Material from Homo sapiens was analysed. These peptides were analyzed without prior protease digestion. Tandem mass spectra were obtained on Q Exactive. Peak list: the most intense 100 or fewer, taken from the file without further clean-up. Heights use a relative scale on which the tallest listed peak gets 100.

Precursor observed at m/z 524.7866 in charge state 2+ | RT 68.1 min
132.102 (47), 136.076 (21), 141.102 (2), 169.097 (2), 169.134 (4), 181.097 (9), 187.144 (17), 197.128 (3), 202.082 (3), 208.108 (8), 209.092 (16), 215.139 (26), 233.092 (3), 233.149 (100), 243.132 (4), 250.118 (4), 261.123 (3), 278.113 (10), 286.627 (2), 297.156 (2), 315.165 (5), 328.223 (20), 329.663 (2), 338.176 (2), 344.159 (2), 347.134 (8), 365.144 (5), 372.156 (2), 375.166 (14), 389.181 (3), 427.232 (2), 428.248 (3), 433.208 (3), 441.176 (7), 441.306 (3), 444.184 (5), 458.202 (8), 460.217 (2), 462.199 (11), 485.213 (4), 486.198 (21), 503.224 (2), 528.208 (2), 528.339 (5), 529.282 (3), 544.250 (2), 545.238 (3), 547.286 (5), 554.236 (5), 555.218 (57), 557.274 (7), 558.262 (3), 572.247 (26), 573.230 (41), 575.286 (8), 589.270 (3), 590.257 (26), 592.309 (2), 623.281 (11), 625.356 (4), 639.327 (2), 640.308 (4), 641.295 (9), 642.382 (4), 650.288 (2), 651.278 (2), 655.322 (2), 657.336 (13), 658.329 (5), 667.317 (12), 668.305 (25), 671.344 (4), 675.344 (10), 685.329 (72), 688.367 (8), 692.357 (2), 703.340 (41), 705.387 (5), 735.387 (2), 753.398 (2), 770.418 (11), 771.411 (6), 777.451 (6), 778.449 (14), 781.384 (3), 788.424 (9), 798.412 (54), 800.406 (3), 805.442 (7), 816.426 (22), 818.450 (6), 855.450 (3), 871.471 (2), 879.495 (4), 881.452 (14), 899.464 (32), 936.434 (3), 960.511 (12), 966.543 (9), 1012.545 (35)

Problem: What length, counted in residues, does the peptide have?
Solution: Peptide length = 9 residues.

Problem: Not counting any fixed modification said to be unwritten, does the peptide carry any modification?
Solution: None to report.

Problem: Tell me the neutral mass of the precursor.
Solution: Using (m/z − 1.00728) × 2, the mass is 1047.559 Da.

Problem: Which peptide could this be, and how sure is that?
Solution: {"QPYNSLLTL": "99%"}

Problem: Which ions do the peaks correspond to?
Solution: {"132.102": "y1+", "136.076": "immonium Y", "202.082": "internal NS", "208.108": "b2-H2O+", "209.092": "b2-NH3+", "215.139": "y2-H2O+", "233.149": "y2+", "250.118": "internal YN-CO", "261.123": "internal PY", "278.113": "internal YN", "297.156": "internal NSL-H2O", "315.165": "internal NSL", "328.223": "y3-H2O+", "347.134": "internal YNS-H2O", "365.144": "internal YNS", "372.156": "b3-NH3+", "375.166": "internal PYN", "389.181": "b3+", "428.248": "internal NSLL", "441.306": "y4-H2O+", "462.199": "internal PYNS", "485.213": "b4-H2O+", "486.198": "b4-NH3+", "503.224": "b4+", "528.339": "y5-H2O+", "572.247": "b5-H2O+", "573.230": "b5-NH3+", "575.286": "internal PYNSL", "590.257": "b5+", "642.382": "y6-H2O+", "675.344": "a6+", "685.329": "b6-H2O+", "688.367": "internal PYNSLL", "703.340": "b6+", "788.424": "a7+", "798.412": "b7-H2O+", "805.442": "y7-H2O+", "816.426": "b7+", "899.464": "b8-H2O+"}

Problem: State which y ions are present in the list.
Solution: y1 and y2.

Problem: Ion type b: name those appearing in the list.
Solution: b3, b4, b5, b6 and b7.

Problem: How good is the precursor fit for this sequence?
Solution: The calculated m/z is 524.7873, so the error is -1.3 ppm.